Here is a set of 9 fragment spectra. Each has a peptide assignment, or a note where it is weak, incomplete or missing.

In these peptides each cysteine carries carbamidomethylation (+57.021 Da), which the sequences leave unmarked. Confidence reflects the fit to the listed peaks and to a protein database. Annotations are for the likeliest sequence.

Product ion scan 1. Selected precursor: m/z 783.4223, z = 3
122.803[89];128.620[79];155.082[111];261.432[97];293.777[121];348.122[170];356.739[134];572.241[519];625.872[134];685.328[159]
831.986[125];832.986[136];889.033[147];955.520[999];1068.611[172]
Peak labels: 955.520: y9; 1068.611: y10; 572.241: b5; 685.328: b6; 155.082: int PG; 348.122: int AEM[Oxidation]
Peptide: [Gln->pyro-Glu]-QIAEM[Oxidation]LPGILSQLGPEGLNQLK (60%)
Observed mass: 2347.245 Da

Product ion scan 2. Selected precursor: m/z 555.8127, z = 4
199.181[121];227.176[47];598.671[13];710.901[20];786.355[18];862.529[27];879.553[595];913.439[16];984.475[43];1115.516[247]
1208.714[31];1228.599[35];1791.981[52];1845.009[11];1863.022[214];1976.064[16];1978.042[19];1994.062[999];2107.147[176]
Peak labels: 879.553: y8; 1208.714: y11; 710.901: y13²⁺; 1791.981: y16; 1863.022: y17; 1994.062: y18; 2107.147: y19; 227.176: b2; 862.529: y8-NH3; 1845.009: y17-H2O; 1976.064: y18-H2O; 199.181: a2
Peptide: IIMATNRPDTLDPALLRPGR (90%)
PTMs: none; Calculated monoisotopic mass: 2219.2209 Da; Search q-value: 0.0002; Observed mass: 2219.222 Da

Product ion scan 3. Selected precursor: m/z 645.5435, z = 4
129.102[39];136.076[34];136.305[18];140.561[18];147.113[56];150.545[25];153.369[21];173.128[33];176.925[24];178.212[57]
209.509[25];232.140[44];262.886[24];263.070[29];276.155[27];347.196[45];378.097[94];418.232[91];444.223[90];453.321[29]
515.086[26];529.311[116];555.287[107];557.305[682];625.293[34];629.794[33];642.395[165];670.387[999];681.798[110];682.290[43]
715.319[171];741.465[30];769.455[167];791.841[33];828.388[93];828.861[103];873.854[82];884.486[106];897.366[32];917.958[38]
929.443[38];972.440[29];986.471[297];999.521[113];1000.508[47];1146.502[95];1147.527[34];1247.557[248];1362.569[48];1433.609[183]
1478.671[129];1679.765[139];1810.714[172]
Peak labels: 147.113: y1; 276.155: y2; 347.196: y3; 418.232: y4; 555.287: y5; 715.319: y6; 828.388: y7; 929.443: y8; 986.471: y9; 1146.502: y10; 1247.557: y11; 1362.569: y12; 681.798: y12²⁺; 1433.609: y13; 1810.714: y16; 444.223: b4; 557.305: b5; 670.387: b6; 769.455: b7; 884.486: b8; 999.521: b9; 129.102: y1-H2O; 529.311: a5; 642.395: a6; 741.465: a7; 263.070: int DM[Oxidation]; 378.097: int DDM[Oxidation]
Peptide: DRTAILVDDM[Oxidation]ADTCGTICHAAEK (99%)
PTMs: oxidation on M10; Calculated monoisotopic mass: 2578.1462 Da; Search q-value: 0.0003; Observed mass: 2578.145 Da

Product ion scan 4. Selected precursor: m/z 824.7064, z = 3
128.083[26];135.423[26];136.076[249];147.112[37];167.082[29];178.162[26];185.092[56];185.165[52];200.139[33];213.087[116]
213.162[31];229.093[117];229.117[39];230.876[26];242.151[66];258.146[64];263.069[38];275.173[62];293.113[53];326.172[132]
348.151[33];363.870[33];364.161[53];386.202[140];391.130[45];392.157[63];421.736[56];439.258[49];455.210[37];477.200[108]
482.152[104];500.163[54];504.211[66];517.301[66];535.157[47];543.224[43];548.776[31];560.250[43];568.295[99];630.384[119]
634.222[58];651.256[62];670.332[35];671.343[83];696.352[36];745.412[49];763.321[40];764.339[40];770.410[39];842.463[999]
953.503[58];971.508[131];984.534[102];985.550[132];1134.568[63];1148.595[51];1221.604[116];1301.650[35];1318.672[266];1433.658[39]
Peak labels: 147.112: y1; 275.173: y2; 517.301: y4; 630.384: y5; 745.412: y6; 842.463: y7; 421.736: y7²⁺; 971.508: y8; 1134.568: y9; 1221.604: y10; 1318.672: y11; 229.093: b3; 392.157: b4; 651.256: b6; 764.339: b7; 258.146: y2-NH3; 386.202: y3-H2O; 953.503: y8-H2O; 535.157: b5-NH3; 634.222: b6-NH3; 364.161: a4; 167.082: int PS-H2O; 185.092: int PS; 185.165: int VL-CO; 213.087: int DP; 213.162: int VL; 229.117: int DL; 242.151: int LQ; 263.069: int M[Oxidation]D; 293.113: int YE; 326.172: int PDL; 391.130: int QM[Oxidation]D; 439.258: int PDLL; 477.200: int PSYE; 504.211: int LQM[Oxidation]D; 568.295: int PDLLE; 136.076: immonium Y
Peptide: GGNYCVLQM[Oxidation]DPSYEPDLLEQK (99%)
PTMs: oxidation on M9; Calculated monoisotopic mass: 2471.0985 Da; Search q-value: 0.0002; Species: Trichoplusia ni; Observed mass: 2471.097 Da

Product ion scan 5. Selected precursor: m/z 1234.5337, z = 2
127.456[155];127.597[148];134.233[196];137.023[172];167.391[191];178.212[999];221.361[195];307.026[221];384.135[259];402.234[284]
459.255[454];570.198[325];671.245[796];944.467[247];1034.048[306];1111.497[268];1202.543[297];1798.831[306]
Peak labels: 402.234: y4; 459.255: y5; 1111.497: y20²⁺; 384.135: b3; 570.198: b5; 671.245: b6
Peptide: DMHGETPYEIM[Oxidation]FGPDICGPGTK (90%)
PTMs: oxidation on M11; Calculated monoisotopic mass: 2467.0494 Da; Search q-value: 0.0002; Observed mass: 2467.053 Da

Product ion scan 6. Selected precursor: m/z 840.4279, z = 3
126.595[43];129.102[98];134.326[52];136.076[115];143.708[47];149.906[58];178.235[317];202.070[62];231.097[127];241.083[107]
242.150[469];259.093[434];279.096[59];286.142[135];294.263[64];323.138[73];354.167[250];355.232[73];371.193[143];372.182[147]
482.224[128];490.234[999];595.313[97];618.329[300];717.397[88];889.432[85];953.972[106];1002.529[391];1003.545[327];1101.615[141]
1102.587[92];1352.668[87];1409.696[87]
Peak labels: 490.234: y4; 618.329: y5; 717.397: y6; 1002.529: y9; 953.972: y17²⁺; 259.093: b2; 372.182: b3; 129.102: y1-H2O; 241.083: b2-H2O; 354.167: b3-H2O; 482.224: b4-H2O; 595.313: b5-H2O; 231.097: a2; 242.150: int LQ; 286.142: int VGE; 355.232: int LQL; 371.193: int ELQ; 136.076: immonium Y
Peptide: EELQLLQEQGSYVGEVVKPMDK (90%)
PTMs: none; Calculated monoisotopic mass: 2518.2625 Da; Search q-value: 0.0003; Observed mass: 2518.262 Da

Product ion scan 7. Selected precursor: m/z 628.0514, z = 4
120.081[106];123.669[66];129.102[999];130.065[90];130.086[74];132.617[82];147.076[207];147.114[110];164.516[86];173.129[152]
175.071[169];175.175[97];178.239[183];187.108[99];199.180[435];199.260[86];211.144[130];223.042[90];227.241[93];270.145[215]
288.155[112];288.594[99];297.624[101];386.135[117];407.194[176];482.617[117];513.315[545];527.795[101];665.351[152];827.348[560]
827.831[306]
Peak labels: 147.114: y1; 407.194: y3; 827.348: y13²⁺; 175.071: b2; 288.155: b3; 129.102: y1-H2O; 130.086: y1-NH3; 270.145: b3-H2O; 147.076: a2
Peptide: SSILLDVKPWDDETDMKEMEK (90%)
PTMs: none; Calculated monoisotopic mass: 2508.1764 Da; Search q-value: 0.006; Species: Trichoplusia ni; Observed mass: 2508.176 Da

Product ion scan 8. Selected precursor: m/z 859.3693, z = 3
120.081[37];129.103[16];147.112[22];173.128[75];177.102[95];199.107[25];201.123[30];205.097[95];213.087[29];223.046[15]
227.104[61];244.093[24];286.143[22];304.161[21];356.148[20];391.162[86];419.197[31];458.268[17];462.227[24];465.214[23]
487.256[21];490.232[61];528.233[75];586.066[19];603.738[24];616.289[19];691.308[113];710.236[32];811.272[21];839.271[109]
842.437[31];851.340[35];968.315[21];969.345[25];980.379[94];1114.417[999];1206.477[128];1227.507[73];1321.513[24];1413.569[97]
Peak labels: 147.112: y1; 465.214: y4; 691.308: y6; 851.340: y7; 980.379: y8; 1206.477: y10; 603.738: y10²⁺; 1321.513: y11; 129.103: y1-H2O; 391.162: y3-NH3; 201.123: a2; 356.148: int PEE; 528.233: int PDSLD
Peptide: VEICNLNPDSLDPEECPEGCTK (90%)
PTMs: only the fixed ones; Calculated monoisotopic mass: 2575.0877 Da; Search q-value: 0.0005; Observed mass: 2575.086 Da

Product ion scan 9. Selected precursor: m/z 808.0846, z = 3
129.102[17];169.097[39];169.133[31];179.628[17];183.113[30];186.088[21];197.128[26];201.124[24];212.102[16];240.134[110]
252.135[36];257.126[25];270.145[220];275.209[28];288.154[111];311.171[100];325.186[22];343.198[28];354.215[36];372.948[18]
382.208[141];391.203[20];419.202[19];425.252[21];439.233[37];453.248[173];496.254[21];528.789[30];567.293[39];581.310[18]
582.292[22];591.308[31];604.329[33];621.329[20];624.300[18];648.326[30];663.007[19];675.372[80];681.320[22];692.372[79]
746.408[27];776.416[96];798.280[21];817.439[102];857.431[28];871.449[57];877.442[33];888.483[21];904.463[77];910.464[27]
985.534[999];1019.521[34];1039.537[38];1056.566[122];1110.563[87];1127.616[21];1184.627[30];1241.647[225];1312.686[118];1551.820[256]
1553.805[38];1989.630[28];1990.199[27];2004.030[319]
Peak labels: 275.209: y2; 604.329: y5; 675.372: y6; 746.408: y7; 817.439: y8; 888.483: y9; 985.534: y10; 1056.566: y11; 528.789: y11²⁺; 1127.616: y12; 1184.627: y13; 1241.647: y14; 621.329: y14²⁺; 1312.686: y15; 692.372: y16²⁺; 1551.820: y18; 776.416: y18²⁺; 904.463: y22²⁺; 2004.030: y24; 201.124: b2; 288.154: b3; 419.202: b4; 871.449: b10; 1039.537: b12; 1110.563: b13; 129.102: y1-H2O; 648.326: y15-NH3²⁺; 183.113: b2-H2O; 270.145: b3-H2O; 391.203: a4; 169.097: int AP; 169.133: int PV-CO; 186.088: int GGA; 197.128: int PV; 240.134: int AAP; 257.126: int GGAA; 311.171: int PVGG; 382.208: int PVGGA; 453.248: int PVGGAA
Peptide: LSSMPVGGAAPAAAGGAAPAAAAAEEKK (99%)
PTMs: none; Calculated monoisotopic mass: 2421.2322 Da; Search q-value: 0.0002; Species: Trichoplusia ni; Observed mass: 2421.232 Da

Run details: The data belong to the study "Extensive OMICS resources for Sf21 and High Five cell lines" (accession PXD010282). Organisms in this study: Spodoptera frugiperda and Trichoplusia ni. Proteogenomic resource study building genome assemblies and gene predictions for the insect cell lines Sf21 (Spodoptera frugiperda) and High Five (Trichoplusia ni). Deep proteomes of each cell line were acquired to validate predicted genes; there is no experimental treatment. Protease for the digest: trypsin. Fragment peaks have been charge-reduced to 1+ wherever their charge could be determined.